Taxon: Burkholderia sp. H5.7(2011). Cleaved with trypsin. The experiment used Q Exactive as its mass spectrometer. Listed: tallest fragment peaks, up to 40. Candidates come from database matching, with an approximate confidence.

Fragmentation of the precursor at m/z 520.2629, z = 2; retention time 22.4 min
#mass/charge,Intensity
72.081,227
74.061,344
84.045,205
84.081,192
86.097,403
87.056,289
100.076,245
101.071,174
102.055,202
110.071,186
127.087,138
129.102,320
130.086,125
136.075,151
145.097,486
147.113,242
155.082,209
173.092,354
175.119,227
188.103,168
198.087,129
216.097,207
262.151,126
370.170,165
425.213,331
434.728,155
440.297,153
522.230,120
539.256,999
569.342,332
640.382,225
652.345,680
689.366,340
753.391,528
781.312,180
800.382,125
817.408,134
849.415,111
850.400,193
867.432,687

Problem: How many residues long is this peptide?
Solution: Length: 9 residues.

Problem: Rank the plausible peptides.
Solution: ATNTINYSR (prob. 99%)

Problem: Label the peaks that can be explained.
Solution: {"539.256": "y4", "867.432": "y7", "652.345": "y5", "753.391": "y6", "145.097": "a2", "86.097": "L/I immonium", "173.092": "b2", "74.061": "T immonium", "425.213": "y3", "87.056": "N immonium", "175.119": "y1", "155.082": "b2-H2O", "216.097": "internal TN", "850.400": "y7-NH3", "188.103": "internal TN-CO", "370.170": "b4-H2O", "136.075": "Y immonium", "198.087": "internal TN-H2O", "262.151": "y2", "522.230": "y4-NH3", "849.415": "y7-H2O"}

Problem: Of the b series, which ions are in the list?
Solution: b2.

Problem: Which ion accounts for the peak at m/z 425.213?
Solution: The peak at m/z 425.213 is assigned to y3, which represents the last 3 residues (YSR), charge 1+.

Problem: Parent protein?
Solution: Aldehyde dehydrogenase (VL15_16055, A0A0J5WPI0, Burkholderia cepacia), residues 484 to 492 (shared; other genes: 15).

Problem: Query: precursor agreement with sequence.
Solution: Expected m/z 520.2620; deviation +1.8 ppm.